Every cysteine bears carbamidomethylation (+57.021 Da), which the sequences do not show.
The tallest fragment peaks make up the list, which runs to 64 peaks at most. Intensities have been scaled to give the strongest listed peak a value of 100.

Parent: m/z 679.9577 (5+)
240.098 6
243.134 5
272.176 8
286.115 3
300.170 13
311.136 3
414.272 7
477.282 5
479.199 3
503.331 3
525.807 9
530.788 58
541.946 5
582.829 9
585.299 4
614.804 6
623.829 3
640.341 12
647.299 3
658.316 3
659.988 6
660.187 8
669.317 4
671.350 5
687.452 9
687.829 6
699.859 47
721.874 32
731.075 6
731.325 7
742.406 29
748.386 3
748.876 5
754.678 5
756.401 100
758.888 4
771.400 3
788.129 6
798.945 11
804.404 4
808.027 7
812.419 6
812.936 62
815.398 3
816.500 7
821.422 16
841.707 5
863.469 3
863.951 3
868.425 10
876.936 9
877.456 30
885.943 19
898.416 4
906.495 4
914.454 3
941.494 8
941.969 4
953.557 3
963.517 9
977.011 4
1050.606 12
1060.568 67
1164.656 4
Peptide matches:
1) SRLNQSQREELGLIEQAYDNPHEALSRIK at M+1 | 90%
Molecular formula: C144H236N46O49
Theoretical neutral mass: 3393.7389 Da
Cleavages seen: 16 of 28
Species: Homo sapiens
Marked peaks:
240.098 6 ?
243.134 5 internal EL
272.176 8 ?
286.115 3 ?
300.170 13 b5++
311.136 3 ?
414.272 7 ?
477.282 5 y8++
479.199 3 ?
503.331 3 y4+
525.807 9 y9++
530.788 58 ?
541.946 5 ?
582.829 9 y10++
585.299 4 ?
614.804 6 b10++
623.829 3 ?
640.341 12 y11++
647.299 3 ?
658.316 3 ?
659.988 6 ?
660.187 8 ?
669.317 4 ?
671.350 5 b11++
687.452 9 y6+
687.829 6 ?
699.859 47 b12++
721.874 32 y12++
731.075 6 ?
731.325 7 ?
742.406 29 ?
748.386 3 y13-H2O++
748.876 5 y13-NH3++
754.678 5 ?
756.401 100 b13++
758.888 4 ?
771.400 3 ?
788.129 6 ?
798.945 11 ?
804.404 4 ?
808.027 7 ?
812.419 6 y14-H2O++
812.936 62 b14++
815.398 3 ?
816.500 7 y7+
821.422 16 y14++
841.707 5 ?
863.469 3 ?
863.951 3 ?
868.425 10 ?
876.936 9 y15-H2O++
877.456 30 b15++
885.943 19 y15++
898.416 4 ?
906.495 4 ?
914.454 3 ?
941.494 8 b16++
941.969 4 ?
953.557 3 y8+
963.517 9 ?
977.011 4 b17++
1050.606 12 y9+
1060.568 67 ?
1164.656 4 y10+

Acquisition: The sample analysed here came from Homo sapiens. Protease: trypsin. Precursors were fragmented using HCD.